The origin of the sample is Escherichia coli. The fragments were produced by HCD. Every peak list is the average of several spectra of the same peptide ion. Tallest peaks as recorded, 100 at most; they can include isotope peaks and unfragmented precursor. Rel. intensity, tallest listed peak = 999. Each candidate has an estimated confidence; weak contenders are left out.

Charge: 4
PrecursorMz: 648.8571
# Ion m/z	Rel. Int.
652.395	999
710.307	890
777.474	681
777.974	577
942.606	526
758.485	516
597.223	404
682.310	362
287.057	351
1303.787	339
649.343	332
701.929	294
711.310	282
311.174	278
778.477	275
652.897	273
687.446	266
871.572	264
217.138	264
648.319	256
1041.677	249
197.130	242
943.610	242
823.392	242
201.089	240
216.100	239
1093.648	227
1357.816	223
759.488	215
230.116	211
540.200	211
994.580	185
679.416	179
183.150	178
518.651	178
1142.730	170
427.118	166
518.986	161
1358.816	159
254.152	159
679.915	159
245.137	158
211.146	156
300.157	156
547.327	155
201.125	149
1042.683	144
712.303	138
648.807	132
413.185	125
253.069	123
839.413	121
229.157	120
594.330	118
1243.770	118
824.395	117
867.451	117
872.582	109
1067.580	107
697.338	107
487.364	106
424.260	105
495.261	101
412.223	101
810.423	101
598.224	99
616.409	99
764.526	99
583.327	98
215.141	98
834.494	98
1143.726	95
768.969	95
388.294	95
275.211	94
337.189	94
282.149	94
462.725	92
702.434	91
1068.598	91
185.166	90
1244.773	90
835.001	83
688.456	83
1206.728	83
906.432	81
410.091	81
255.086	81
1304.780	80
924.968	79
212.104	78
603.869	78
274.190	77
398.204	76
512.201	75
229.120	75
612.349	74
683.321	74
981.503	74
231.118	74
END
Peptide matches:
- PTNR[Hex]EAVM[Oxidation]IVPIVDDHLILIR - highly likely, 90%
Modifications: a hexose on R4 and oxidation on M8 | Share of listed intensity explained: 16% | Bonds covered: 6 of 20 | Source protein: ADP compounds hydrolase NudE (nudE, P45799) | Residues whose order the peaks leave open: P1-I9, H16-R21
Explained peaks: 547.33 = y9(2+), 603.87 = y10(2+), 652.40 = y11(2+), 652.90 = y11(2+) isotope, 701.93 = y12(2+), 702.43 = y12(2+) isotope, 764.53 = y6, 994.58 = y8, 1093.65 = y9, 1206.73 = y10, 1303.79 = y11, 1304.78 = y11 isotope